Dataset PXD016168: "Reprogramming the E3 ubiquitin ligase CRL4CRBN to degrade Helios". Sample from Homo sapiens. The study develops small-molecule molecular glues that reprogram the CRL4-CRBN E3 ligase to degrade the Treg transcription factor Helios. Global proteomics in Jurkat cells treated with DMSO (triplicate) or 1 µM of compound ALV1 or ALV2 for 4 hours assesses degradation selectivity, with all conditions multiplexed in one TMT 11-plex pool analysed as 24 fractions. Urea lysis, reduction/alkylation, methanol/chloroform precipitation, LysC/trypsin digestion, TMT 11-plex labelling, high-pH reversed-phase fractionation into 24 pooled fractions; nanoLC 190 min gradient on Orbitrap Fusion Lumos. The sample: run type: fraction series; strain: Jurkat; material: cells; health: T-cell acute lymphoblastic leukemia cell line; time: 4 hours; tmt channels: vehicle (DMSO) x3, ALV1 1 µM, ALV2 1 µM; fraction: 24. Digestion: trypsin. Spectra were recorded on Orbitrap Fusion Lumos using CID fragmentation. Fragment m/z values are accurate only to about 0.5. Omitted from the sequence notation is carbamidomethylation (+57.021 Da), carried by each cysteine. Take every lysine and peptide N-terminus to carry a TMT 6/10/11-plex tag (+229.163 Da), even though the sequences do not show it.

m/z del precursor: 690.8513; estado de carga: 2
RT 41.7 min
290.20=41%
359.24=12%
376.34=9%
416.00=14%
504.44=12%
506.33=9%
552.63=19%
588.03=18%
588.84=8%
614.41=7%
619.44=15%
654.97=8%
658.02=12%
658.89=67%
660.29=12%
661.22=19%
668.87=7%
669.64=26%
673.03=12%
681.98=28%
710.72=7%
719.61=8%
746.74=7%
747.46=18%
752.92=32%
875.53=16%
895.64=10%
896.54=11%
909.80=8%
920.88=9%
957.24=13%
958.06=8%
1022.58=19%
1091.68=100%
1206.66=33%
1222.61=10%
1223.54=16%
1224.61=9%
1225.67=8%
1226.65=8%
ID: EFLQQTDDR (high)
Modifications: only the fixed ones
Formula: C56[13C]4H94N15[15N]O21
Theoretical neutral mass: 1379.6884 Da
Error: -0.3 ppm
Bonds covered: 5 of 8
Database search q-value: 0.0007
Protein match: E3 ubiquitin-protein ligase TRAF7 (TRAF7, Q6Q0C0)
Order not shown by the fragments: F2-L3, Q5-D7
Marked peaks:
290.20 y_2
359.24 b_1
506.33 y_4 or b_2
619.44 b_3
681.98 precursor-H2O^2
747.46 b_4
875.53 y_7 or b_5
1022.58 y_8
1091.68 b_7
1206.66 b_8